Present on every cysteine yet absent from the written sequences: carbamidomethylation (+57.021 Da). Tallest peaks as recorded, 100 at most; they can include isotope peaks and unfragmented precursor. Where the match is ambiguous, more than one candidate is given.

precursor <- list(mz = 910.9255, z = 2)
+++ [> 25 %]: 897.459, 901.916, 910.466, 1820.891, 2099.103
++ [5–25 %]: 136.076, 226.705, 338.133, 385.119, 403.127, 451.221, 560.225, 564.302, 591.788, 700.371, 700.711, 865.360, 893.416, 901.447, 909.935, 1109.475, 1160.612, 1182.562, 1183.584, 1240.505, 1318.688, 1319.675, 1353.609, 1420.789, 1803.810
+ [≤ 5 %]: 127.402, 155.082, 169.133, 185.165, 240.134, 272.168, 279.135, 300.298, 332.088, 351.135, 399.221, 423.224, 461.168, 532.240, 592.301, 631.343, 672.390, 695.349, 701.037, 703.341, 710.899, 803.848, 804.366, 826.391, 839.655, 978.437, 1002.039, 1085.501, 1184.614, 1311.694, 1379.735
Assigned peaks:
865.36  y7+
978.44  y8+
1109.48  y9+
1240.51  y10+
1353.61  y11+
338.13  b3-NH3+
451.22  b4-NH3+
564.30  b5-NH3+
695.35  b6-NH3+
826.39  b7-NH3+
901.92  prec-H2O++
Hits: {"QPELLMMLNCSENNK": "90%"}
Modifications: only the fixed ones; Calculated monoisotopic mass: 1819.8267 Da; Precursor mass error: +5.4 ppm; Matched intensity: 19%; Bond coverage: 5 of 14; From protein: Kinesin-like protein KIF11 (KIF11, P52732); Measured neutral mass: 1819.836 Da; Order taken from the database: Q1-L4, N9-K15

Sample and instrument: The biological material was derived from Homo sapiens. Experimental condition: material: cell lysate immunoprecipitate; genotype: USP20-Flag overexpression; treatment: anti-Flag (USP20-Flag) pull-down. Proteins were proteolysed with trypsin. Measurements were performed with Orbitrap Exploris 480 as the instrument. Peaks come from MaxQuant's processed lists, in which most multiply charged fragments are given as 1+.